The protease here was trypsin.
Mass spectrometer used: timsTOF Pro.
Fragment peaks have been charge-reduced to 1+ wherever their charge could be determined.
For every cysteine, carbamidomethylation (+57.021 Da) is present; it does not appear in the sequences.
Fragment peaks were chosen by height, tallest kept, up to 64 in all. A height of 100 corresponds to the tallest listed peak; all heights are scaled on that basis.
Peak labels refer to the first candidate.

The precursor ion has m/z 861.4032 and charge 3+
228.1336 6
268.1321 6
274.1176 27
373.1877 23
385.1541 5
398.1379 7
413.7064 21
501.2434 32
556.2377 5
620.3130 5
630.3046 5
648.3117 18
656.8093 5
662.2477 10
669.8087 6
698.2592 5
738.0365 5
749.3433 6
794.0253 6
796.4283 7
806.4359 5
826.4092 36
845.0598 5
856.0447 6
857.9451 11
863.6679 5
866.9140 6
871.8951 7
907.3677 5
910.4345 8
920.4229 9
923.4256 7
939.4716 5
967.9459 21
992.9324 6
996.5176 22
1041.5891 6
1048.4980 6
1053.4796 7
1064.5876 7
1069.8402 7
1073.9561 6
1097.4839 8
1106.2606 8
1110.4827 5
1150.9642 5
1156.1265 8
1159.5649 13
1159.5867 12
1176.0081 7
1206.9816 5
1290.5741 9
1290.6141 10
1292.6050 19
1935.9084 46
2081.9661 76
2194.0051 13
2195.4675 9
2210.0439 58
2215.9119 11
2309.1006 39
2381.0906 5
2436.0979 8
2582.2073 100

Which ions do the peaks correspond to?
826.4092	y8
413.7064	y8^2+
939.4716	y9
996.5176	y10
1159.5649	y11
1290.6141	y12
866.9140	y16^2+
910.4345	y17^2+
967.9459	y18^2+
2081.9661	y19
2210.0439	y20
2309.1006	y21
274.1176	b2
373.1877	b3
501.2434	b4
648.3117	b5
1292.6050	b11
2436.0979	b22
630.3046	b5-H2O
2582.2073	parent
228.1336	VQ internal

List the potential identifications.
SWVQFN[Deamidated]SNSQLMYGLPDSSHVGK (fairly high, 95%)